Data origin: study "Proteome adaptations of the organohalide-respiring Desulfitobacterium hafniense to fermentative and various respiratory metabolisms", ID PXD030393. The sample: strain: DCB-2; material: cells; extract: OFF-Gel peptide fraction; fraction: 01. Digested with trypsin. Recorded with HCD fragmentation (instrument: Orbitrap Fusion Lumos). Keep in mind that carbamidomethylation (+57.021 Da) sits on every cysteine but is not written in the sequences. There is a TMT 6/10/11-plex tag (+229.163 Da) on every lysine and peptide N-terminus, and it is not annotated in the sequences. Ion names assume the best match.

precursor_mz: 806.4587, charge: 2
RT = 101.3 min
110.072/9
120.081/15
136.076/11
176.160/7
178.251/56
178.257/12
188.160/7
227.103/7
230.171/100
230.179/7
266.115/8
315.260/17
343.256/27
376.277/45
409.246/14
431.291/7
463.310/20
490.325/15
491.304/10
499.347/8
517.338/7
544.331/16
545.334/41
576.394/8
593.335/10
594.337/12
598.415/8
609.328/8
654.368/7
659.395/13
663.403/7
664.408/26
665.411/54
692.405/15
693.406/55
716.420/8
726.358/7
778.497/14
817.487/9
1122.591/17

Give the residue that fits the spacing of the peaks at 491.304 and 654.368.
Difference 163.064, in line with tyrosine (Y) (residue mass 163.063).

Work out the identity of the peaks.
376.277,y1
491.304,y2
654.368,y3
1122.591,y7
343.256,b1
490.325,b2
716.420,b4
315.260,a1
120.081,imm. F
136.076,imm. Y
230.171,tag ion

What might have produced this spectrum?
IFPEIEYDK
Confidence: 99%